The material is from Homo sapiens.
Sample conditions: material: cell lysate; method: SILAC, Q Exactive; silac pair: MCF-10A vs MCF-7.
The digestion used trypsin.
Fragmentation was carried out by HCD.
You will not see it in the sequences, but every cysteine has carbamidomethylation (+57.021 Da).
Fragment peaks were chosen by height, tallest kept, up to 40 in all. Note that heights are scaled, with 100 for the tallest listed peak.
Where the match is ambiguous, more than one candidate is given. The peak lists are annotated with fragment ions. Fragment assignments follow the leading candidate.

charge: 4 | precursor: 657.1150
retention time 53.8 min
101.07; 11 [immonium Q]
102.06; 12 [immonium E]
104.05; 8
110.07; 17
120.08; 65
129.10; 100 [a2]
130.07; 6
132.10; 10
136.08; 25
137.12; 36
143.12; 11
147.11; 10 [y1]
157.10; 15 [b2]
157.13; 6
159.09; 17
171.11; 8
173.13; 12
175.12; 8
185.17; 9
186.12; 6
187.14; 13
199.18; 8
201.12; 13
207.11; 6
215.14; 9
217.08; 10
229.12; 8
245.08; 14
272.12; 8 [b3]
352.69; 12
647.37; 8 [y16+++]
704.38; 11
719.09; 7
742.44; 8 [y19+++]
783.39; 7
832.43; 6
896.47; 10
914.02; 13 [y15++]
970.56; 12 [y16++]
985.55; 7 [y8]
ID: GVDEATIIDILTKRN[Deamidated]NAQRQQIK
Probability: 0.50
Lower-ranked matches: GVDEATIIDILTKRNNAQRQ[Deamidated]QIK, probability 0.10; GVDEATIIDILTKRNNAQ[Deamidated]RQQIK, probability 0.10; GVDEATIIDILTKRNN[Deamidated]AQRQQIK, probability 0.10